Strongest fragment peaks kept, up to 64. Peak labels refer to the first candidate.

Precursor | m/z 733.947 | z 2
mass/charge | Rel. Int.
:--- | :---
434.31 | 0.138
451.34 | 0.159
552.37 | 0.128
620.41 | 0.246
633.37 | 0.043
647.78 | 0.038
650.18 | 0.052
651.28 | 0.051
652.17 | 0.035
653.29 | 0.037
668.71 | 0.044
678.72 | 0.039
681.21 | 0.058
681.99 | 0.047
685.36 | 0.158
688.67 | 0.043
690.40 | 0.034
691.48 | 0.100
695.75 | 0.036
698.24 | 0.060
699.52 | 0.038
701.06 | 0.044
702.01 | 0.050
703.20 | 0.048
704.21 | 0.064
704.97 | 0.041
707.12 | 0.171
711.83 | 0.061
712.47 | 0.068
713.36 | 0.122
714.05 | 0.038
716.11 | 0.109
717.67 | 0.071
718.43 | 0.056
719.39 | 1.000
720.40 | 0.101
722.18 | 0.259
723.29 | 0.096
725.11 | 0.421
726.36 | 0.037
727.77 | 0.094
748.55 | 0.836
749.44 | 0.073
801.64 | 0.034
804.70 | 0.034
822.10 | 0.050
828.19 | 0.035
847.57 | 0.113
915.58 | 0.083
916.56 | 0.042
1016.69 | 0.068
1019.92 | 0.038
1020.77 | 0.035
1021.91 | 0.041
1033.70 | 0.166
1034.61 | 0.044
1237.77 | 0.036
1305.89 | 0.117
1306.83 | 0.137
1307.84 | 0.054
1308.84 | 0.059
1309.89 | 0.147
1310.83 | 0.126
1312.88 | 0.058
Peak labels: 451.34 y1 +K[TMTpro], 552.37 y2 +T, 748.55 y4 +PV, 847.57 y5 +V, 1033.70 y6 +W, 434.31 b1 +[TMTpro]-E, 620.41 b2 +W, 719.39 b3 +V, 915.58 b5 +PV, 691.48 a3, 725.11 p-H2O²⁺, 720.40 b3 iso1, 749.44 y4 iso1, 916.56 b5 iso1, 1034.61 y6 iso1
Peptide call: [TMTpro]-EWVPVTK[TMTpro]
Confidence in the match: secure, 99%
Modified residues: a TMTpro tag on the N-terminus and a TMTpro tag on K7 | Bonds covered: 5 of 6 | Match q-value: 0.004 | Species: Drosophila melanogaster | Neutral mass: 1465.879 Da | Residues the ladder does not order: P4-V5

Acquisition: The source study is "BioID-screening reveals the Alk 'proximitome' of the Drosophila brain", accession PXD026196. Sample: Drosophila melanogaster. The protein sample was treated with trypsin for digestion. Instrument: Orbitrap Fusion Lumos (fragmentation by CID). Fragment tolerance: 0.5 m/z.